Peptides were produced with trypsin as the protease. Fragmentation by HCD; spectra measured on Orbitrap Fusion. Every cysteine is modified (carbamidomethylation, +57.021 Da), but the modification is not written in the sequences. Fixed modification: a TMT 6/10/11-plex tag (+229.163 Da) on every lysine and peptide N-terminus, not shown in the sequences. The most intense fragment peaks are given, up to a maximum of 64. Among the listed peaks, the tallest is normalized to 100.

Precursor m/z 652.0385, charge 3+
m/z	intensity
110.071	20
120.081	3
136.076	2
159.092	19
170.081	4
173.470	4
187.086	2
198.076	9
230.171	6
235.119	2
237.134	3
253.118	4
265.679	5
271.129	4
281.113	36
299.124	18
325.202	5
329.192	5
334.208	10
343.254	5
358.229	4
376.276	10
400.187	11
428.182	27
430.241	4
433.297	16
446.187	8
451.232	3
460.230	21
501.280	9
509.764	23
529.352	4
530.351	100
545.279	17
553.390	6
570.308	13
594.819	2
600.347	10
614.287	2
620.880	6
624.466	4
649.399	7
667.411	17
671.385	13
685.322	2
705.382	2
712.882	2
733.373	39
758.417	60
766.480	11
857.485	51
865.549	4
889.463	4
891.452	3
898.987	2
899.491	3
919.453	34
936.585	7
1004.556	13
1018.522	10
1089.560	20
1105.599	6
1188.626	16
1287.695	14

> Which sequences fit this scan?
1. GAPDYWVAVVHPGK, 0.99

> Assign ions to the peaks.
{"110.071": "immonium H", "136.076": "immonium Y", "159.092": "immonium W", "230.171": "intact tag", "235.119": "internal-HP", "237.134": "internal-VH", "265.679": "y3 2+", "334.208": "y4 2+", "358.229": "b2", "376.276": "y1", "433.297": "y2", "530.351": "y3", "570.308": "b4", "649.399": "y4-H2O", "667.411": "y4", "705.382": "a5", "712.882": "b11 2+", "733.373": "b5", "766.480": "y5", "865.549": "y6", "919.453": "b6", "936.585": "y7", "1018.522": "b7", "1089.560": "b8", "1188.626": "b9", "1287.695": "b10"}

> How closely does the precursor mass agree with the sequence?
The calculated m/z comes out at 652.0365, for an error of +3.0 ppm.

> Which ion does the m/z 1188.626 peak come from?
Identity of m/z 1188.626: b9 - the first 9 residues (GAPDYWVAV), charge 1+.